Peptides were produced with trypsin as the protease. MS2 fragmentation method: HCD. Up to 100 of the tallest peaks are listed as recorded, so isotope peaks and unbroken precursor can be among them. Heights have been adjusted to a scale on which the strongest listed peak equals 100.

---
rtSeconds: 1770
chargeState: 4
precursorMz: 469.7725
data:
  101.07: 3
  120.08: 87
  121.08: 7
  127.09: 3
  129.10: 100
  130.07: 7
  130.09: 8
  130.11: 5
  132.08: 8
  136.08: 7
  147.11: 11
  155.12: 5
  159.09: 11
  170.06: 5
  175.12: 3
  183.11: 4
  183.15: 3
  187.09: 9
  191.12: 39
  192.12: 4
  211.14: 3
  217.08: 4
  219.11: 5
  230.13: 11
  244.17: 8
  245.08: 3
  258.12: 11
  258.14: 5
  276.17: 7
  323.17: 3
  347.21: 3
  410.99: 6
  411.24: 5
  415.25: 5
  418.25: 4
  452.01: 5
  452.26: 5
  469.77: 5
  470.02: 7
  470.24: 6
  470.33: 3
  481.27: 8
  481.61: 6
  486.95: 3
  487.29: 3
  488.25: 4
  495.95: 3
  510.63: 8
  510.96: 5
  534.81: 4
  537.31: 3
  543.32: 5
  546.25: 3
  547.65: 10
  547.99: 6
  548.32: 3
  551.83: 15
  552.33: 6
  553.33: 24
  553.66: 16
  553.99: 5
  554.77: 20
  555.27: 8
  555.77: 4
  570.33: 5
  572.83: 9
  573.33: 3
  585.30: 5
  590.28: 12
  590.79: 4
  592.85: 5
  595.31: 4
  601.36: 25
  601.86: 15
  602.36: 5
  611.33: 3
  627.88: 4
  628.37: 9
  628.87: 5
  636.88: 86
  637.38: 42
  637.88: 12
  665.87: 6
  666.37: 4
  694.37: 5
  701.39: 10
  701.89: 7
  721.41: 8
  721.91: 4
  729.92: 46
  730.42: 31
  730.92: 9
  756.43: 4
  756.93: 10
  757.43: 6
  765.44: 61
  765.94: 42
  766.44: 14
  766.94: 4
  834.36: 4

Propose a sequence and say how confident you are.
AFKAWAVARLSQRFPK (confidence 0.99)

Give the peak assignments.
147.11 (y1) | 244.17 (y2) | 551.83 (y9(2+)) | 601.36 (y10(2+)) | 636.88 (y11(2+)) | 729.92 (y12(2+)) | 486.95 (y12(3+)) | 765.44 (y13(2+)) | 510.63 (y13(3+)) | 553.33 (y14(3+)) | 415.25 (y14(4+)) | 452.01 (y15(4+)) | 219.11 (b2) | 347.21 (b3) | 418.25 (b4) | 495.95 (b13(3+)) | 129.10 (y1-18) | 130.09 (y1-17) | 543.32 (y9-17(2+)) | 592.85 (y10-17(2+)) | 627.88 (y11-18(2+)) | 628.37 (y11-17(2+)) | 721.41 (y12-17(2+)) | 756.93 (y13-17(2+)) | 191.12 (a2) | 469.77 (parent(4+)) | 230.13 (int AW-28) | 258.12 (int AW) | 276.17 (int FK) | 101.07 (Imm-Q) | 120.08 (Imm-F) | 159.09 (Imm-W) | 121.08 (Imm-F+i) | 130.11 (y1-18+i) | 192.12 (a2+i) | 452.26 (y15(4+)+i) | 470.02 (parent(4+)+i) | 487.29 (y12(3+)+i) | 510.96 (y13(3+)+i) | 552.33 (y9(2+)+i) | 553.66 (y14(3+)+i) | 553.99 (y14(3+)+2i) | 601.86 (y10(2+)+i) | 602.36 (y10(2+)+2i) | 628.87 (y11-17(2+)+i) | 637.38 (y11(2+)+i) | 637.88 (y11(2+)+2i) | 721.91 (y12-17(2+)+i) | 730.42 (y12(2+)+i) | 730.92 (y12(2+)+2i) | 757.43 (y13-17(2+)+i) | 765.94 (y13(2+)+i) | 766.44 (y13(2+)+2i) | 766.94 (y13(2+)+3i)